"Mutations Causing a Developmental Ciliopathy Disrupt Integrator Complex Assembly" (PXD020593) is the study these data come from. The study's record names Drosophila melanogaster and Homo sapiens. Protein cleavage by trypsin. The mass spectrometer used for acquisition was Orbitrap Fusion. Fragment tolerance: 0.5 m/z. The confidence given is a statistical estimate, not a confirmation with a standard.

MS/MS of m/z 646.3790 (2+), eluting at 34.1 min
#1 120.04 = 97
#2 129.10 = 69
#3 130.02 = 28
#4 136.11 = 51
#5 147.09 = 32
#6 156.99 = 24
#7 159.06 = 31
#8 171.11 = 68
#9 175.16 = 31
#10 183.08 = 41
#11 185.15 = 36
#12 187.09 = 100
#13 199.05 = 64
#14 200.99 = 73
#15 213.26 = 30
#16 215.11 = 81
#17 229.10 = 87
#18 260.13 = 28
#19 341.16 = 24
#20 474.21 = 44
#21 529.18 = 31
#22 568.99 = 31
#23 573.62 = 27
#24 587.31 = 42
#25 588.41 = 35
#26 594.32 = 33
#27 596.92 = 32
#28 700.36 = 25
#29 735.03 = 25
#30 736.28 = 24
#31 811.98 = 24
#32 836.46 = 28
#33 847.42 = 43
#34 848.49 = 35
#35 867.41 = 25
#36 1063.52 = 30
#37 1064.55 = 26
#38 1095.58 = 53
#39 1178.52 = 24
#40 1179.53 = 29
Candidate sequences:
#1 IDSEFLITLIK 0.99
Chemical formula: C61H102N12O18; Theoretical neutral mass: 1290.7435 Da; Matched intensity: 37%; Bonds covered: 8 of 10; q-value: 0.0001; Organism: Drosophila melanogaster; Measured neutral mass: 1290.743 Da
Matched peaks: {"immonium F": 120.04, "y1-H2O": 129.10, "y1": 147.09, "a2": 200.99, "b2": 229.10, "y2": 260.13, "y4": 474.21, "y5": 587.31, "y6": 700.36, "y7": 847.42, "y9": 1063.52, "y9 iso1": 1064.55, "y10": 1178.52}